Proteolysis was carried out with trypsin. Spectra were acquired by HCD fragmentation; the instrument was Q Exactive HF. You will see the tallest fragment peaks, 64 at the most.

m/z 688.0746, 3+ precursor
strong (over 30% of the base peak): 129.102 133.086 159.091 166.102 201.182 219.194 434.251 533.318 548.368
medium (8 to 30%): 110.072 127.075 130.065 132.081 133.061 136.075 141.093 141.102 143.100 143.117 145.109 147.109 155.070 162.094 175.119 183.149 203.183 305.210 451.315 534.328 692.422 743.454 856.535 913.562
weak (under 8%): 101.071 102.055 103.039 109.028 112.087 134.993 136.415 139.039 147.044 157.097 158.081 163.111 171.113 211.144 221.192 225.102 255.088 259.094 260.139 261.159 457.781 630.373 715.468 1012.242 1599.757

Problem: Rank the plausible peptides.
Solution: (itraq8)-EVPIIGLGTWGSPK(itraq8)
Confidence in the match: almost certain, 99%
Close rivals: none

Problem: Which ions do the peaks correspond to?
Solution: immonium E (102.055); immonium W (159.091); cleaved tag (305.210); b1 (434.251); y1 (451.315); b2 (533.318); y2 (548.368); b3 (630.373); y4 (692.422); b4 (743.454); b5 (856.535); b6 (913.562)

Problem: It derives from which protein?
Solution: Isoform D of Aldo-keto reductase 1B (Ar1, M9PF61-2), residues 13 to 26.

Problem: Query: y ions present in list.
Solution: y1, y2 and y4.

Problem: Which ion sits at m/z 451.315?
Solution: m/z 451.315 = y1; the last residue (K), charge 1+.